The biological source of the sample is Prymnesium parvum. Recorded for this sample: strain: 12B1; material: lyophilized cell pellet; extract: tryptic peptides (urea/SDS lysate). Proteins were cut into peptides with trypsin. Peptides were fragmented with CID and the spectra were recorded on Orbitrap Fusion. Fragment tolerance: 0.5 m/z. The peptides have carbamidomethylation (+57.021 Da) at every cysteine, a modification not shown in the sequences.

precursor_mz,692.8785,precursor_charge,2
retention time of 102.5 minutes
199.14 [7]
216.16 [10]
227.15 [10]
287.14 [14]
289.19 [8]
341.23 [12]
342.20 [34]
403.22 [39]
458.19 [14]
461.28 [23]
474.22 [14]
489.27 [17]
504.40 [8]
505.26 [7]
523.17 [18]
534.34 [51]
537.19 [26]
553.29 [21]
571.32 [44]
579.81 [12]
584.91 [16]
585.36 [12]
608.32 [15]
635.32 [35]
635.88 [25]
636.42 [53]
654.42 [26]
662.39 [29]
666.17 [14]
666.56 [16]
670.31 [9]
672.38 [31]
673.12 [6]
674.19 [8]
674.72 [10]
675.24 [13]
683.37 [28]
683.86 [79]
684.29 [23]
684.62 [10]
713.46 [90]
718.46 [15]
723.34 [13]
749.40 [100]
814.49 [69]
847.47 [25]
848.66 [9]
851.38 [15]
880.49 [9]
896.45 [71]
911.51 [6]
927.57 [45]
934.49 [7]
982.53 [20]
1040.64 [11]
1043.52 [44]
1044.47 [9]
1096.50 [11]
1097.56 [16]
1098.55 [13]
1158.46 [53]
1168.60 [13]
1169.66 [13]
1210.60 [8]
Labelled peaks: 199.14 -> b3-NH3, 216.16 -> b3, 458.19 -> b5, 474.22 -> y3, 553.29 -> b6-H2O, 571.32 -> b6, 585.36 -> y10^2, 654.42 -> b7-H2O, 672.38 -> b7, 683.86 -> parent-H2O^2, 713.46 -> y6, 814.49 -> y7, 911.51 -> b10, 927.57 -> y8, 1040.64 -> y9, 1097.56 -> b11, 1098.55 -> b11 13C, 1169.66 -> y10, 1210.60 -> b12
Putative peptide: ASGELLTPAAWIR [0.99]
Modifications: none | Mass error: -6.2 ppm | Share of listed intensity explained: 35% | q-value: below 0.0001 | Organism: Prymnesium parvum | Residues whose order the peaks leave open: A1-G3, P8-A10